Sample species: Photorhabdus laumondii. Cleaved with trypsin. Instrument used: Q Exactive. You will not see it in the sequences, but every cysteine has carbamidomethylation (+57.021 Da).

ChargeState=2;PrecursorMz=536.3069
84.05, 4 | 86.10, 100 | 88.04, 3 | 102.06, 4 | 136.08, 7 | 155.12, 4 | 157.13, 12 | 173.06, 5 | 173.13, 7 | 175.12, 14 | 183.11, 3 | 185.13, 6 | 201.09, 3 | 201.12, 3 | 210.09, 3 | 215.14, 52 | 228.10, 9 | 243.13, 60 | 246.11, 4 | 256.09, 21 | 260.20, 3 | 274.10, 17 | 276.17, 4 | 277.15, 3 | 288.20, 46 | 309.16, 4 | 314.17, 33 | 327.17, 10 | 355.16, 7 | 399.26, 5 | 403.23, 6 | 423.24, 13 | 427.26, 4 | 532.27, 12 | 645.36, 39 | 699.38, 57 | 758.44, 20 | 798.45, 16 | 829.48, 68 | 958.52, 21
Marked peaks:
mz,ion
86.10,immonium L/I
829.48,y(7)
243.13,b(2)
215.14,a(2)
288.20,y(2)
645.36,y(5)
314.17,b(3)
958.52,y(8)
758.44,y(6)
175.12,y(1)
532.27,y(4)
157.13,AI-CO internal
185.13,AI internal
403.23,y(3)
399.26,a(4)
102.06,immonium E
427.26,b(4)
84.05,immonium E-H2O
88.04,immonium D
201.09,EA internal
Suggested sequence: IEAIIEDIR
Confidence in the match: 0.99
Molecular formula: C47H82N12O16; Calculated mass: 1070.5972 Da; Precursor error: +1.9 ppm; Cleavages seen: 8 of 8; Protein: Protein translocase subunit SecA (secA, Q7N156); Neutral mass: 1070.599 Da
Apparently also in the isolation window: DGTVYLFTR, charge 2, m/z 536.28; its peaks: b(2) 173.06, b(3) 274.10, y(2) 276.17, y(3) 423.24, y(5) 699.38, y(6) 798.45